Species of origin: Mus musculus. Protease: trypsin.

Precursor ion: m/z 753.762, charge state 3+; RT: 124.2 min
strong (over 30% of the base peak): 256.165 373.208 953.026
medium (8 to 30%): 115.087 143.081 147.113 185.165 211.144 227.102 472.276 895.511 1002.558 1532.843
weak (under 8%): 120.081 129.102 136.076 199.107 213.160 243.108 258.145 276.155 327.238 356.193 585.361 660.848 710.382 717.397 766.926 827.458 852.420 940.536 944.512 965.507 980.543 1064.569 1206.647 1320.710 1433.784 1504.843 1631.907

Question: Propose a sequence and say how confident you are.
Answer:
1. AALVN[+0.9840]GRPLSPELLNQLVPEK, almost certain, 98%

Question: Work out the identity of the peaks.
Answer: 147.113: y(1); 276.155: y(2); 373.208: y(3); 472.276: y(4); 585.361: y(5); 827.458: y(7); 895.511: y(16)(2+); 953.026: y(17)(2+); 1002.558: y(18)(2+); 143.081: b(2); 256.165: b(3); 980.543: b(10); 1206.647: b(12); 129.102: y(1)-H2O; 258.145: y(2)-H2O; 944.512: y(17)-NH3(2+); 115.087: a(2); 185.165: int LV-CO; 199.107: int PE-CO; 211.144: int PL; 213.160: int LV; 227.102: int PE; 243.108: int NQ; 356.193: int LNQ